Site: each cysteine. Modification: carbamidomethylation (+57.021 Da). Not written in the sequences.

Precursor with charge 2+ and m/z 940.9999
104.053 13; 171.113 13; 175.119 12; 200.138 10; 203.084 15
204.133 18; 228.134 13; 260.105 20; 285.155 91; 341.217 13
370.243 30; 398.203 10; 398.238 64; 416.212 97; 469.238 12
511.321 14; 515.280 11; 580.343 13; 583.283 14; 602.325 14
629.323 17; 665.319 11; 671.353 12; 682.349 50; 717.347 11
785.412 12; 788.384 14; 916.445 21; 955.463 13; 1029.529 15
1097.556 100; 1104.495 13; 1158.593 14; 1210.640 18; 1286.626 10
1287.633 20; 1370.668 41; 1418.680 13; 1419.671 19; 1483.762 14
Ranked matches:
1. AVNLICLPSQGVNVPDGK - almost certain
Modifications: only the fixed ones
Theoretical neutral mass: 1879.9826 Da
Precursor error: +1.4 ppm
Explained intensity: 67%
Backbone bonds with an ion: 11 of 17
Neutral mass: 1879.985 Da
Order taken from the database: A1-V2, P8-Q10, G11-V12, P15-D16, G17-K18
Labelled peaks: 1097.556: y11, 416.212: y4, 285.155: b3, 398.238: b4, 1370.668: y13, 370.243: a4, 204.133: y2, 1210.640: y12, 629.323: y6, 583.283: int. PSQGVN, 511.321: b5, 1483.762: y14, 171.113: b2, 228.134: int. NL, 341.217: int. NLI, 785.412: y8, 671.353: b6, 469.238: int. PSQGV, 515.280: y5, 398.203: y4-H2O, 200.138: int. NL-CO
Likely interfering peptide: AMMQMEQLQADLNAER (2+, m/z 939.93): 175.119: y1, 203.084: b2, 602.325: y5, 717.347: y6, 788.384: y7, 916.445: y8, 1029.529: y9, 1286.626: y11

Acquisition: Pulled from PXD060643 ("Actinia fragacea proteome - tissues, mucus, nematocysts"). The sample under study is from Actinia fragacea. Conditions of this sample: material: nematocysts; extract: SDT buffer protein extract, trypsin digest. Proteins were digested with trypsin. MS/MS acquired on Q Exactive HF.